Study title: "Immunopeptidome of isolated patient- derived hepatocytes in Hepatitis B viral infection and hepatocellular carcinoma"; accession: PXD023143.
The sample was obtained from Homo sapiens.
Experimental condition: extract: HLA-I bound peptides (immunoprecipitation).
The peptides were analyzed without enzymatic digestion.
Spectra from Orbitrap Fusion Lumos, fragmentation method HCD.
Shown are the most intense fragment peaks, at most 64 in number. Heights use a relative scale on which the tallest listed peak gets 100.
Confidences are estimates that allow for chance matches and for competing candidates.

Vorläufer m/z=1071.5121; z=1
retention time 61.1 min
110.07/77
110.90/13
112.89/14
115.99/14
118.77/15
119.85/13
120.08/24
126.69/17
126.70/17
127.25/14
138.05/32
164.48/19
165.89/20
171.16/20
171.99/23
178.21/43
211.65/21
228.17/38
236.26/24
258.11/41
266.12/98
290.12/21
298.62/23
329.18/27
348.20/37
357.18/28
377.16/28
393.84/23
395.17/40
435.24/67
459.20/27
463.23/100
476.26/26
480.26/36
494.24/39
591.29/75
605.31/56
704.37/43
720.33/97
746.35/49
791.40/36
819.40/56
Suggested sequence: DPLHQEVSF (98%)
Theoretical neutral mass: 1070.5033 Da
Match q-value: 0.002
Protein match: E3 ubiquitin-protein ligase RNF38 (RNF38, Q9H0F5)
Protein positions: 347-355
Protein's organism: Homo sapiens
Observed mass: 1070.505 Da
Order not fixed by the main ion series: D1-L3, S8-F9
Fragment matches:
m/z 110.07: imm H
m/z 120.08: imm F
m/z 348.20: internal PLH
m/z 357.18: internal QEV
m/z 377.16: internal HQE-H2O
m/z 395.17: internal HQE
m/z 435.24: a4
m/z 463.23: b4
m/z 476.26: internal PLHQ
m/z 494.24: internal HQEV
m/z 591.29: b5
m/z 605.31: internal PLHQE
m/z 704.37: internal PLHQEV
m/z 720.33: b6
m/z 746.35: y6
m/z 791.40: a7
m/z 819.40: b7